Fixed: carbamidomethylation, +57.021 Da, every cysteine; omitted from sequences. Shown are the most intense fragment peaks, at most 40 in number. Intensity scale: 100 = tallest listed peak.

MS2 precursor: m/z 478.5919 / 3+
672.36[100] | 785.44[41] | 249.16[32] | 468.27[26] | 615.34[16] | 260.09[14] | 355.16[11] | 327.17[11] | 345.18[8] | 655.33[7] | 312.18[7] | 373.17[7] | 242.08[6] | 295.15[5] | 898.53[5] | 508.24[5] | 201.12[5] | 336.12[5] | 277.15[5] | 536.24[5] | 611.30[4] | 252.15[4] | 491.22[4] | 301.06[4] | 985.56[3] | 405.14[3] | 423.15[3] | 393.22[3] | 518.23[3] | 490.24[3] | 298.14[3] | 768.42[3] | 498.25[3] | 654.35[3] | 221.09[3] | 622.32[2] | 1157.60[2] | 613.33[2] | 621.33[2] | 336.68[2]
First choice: LYGDSLIGFGVHR (confident, 99%)
Formula: C66H100N18O18; Calculated mass: 1432.7463 Da; Bonds covered: 8 of 12; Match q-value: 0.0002; Observed mass: 1432.754 Da; Order not fixed by the main ion series: L1-Y2, G3-D4, G10-V11, H12-R13
Peak annotations:
ion	m/z
SL internal	201.12
YG internal	221.09
GDS-H2O internal	242.08
a(2)	249.16
GDS internal	260.09
b(2)	277.15
y(2)-NH3	295.15
y(2)	312.18
YGD internal	336.12
y(6)++	336.68
GDSL internal	373.17
y(7)++	393.22
YGDS internal	423.15
y(4)	468.27
a(5)	508.24
b(5)-H2O	518.23
b(5)	536.24
y(5)	615.34
y(6)-NH3	655.33
y(6)	672.36
y(7)-NH3	768.42
y(7)	785.44
y(8)	898.53
y(9)	985.56
y(11)	1157.60

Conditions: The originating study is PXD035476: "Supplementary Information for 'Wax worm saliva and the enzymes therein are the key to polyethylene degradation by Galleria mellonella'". Species sampled: Galleria mellonella. Recorded for this sample: material: saliva; time: larva; medium: beeswax. The proteins were cleaved with trypsin. Instrument | Q Exactive HF.